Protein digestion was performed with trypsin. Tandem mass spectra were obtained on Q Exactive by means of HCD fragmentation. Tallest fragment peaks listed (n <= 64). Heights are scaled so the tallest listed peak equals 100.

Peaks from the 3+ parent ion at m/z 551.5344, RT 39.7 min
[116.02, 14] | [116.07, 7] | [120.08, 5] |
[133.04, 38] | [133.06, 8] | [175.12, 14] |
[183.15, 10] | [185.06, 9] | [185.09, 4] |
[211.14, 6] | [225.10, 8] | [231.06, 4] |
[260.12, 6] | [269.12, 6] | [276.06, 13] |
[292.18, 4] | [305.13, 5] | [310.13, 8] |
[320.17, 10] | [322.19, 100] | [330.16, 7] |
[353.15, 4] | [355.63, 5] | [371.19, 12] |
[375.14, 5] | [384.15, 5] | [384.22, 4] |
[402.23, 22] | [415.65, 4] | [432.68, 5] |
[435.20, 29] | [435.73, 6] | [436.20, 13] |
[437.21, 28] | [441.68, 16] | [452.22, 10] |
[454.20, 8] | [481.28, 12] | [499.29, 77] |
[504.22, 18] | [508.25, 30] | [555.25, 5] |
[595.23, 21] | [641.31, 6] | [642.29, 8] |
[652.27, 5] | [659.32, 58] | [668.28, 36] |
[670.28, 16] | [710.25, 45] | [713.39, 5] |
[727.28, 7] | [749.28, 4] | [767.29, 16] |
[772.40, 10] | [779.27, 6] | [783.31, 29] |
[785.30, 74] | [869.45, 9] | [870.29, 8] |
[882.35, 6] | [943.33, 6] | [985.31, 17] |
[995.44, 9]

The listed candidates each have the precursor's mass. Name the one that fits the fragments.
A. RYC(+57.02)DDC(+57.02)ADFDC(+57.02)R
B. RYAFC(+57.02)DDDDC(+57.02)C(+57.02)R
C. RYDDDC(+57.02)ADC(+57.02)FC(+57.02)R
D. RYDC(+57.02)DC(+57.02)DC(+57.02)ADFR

D - RYDC(+57.02)DC(+57.02)DC(+57.02)ADFR. The number of matched b and y ions is 8 for A, 2 for B, 3 for C and 14 for D.

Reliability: very high, 99%
Fragment annotation: 120.08 -> F immonium, 133.04 -> C(cam) immonium, 175.12 -> y1, 292.18 -> a2, 320.17 -> b2, 322.19 -> y2, 355.63 -> b5^2, 435.20 -> b3, 437.21 -> y3, 508.25 -> y4, 595.23 -> b4, 668.28 -> y5, 710.25 -> b5, 783.31 -> y6, 870.29 -> b6, 943.33 -> y7, 985.31 -> b7
Probably mixed in: HSQTTDDPLC(+57.02)PPGTK (3+, m/z 551.92): 225.10 -> b2, 402.23 -> y4, 454.20 -> b4, 499.29 -> y5, 555.25 -> b5, 659.32 -> y6, 670.28 -> b6, 772.40 -> y7, 785.30 -> b7, 869.45 -> y8, 995.44 -> b9